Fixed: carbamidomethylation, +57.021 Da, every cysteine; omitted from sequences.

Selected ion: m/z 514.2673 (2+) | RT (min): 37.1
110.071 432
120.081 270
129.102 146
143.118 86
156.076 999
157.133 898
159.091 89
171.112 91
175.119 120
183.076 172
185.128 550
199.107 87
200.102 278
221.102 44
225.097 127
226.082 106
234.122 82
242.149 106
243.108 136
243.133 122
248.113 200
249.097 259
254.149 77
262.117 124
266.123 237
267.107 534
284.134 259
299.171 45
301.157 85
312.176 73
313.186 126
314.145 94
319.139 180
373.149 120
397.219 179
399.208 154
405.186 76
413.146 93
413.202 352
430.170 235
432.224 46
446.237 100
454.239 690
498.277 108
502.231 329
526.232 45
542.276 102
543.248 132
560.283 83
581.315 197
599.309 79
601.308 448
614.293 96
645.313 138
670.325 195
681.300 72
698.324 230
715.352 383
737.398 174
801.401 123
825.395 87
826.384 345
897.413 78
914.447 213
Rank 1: IAQNFGLQH
Confidence: 0.99
Elemental formula: C46H70N14O13 | Mass error: -4.5 ppm | Backbone bonds with an ion: 8 of 8 | Protein match: Adenylate kinase 4, mitochondrial (AK4, P27144) | Species: Homo sapiens | Precursor neutral mass: 1026.520 Da
Marked peaks: y1 156.076; y2 284.134; y3 397.219; y4 454.239; y5 601.308; y5²⁺ 301.157; y6 715.352; y8 914.447; b2 185.128; b3 313.186; y2-H2O 266.123; y2-NH3 267.107; y6-NH3 698.324; y7-NH3 826.384; y8-NH3 897.413; b6-NH3 614.293; a2 157.133; internal GL-CO 143.118; internal GL 171.112; internal AQ 200.102; internal NF-CO 234.122; internal LQ 242.149; internal QN 243.108; internal NF 262.117; internal GLQ 299.171; internal AQN 314.145; internal NFG 319.139; internal NFGL 432.224; internal FGLQ 446.237; imm. H 110.071; imm. F 120.081

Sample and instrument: Sample from Homo sapiens. Fragmentation by HCD.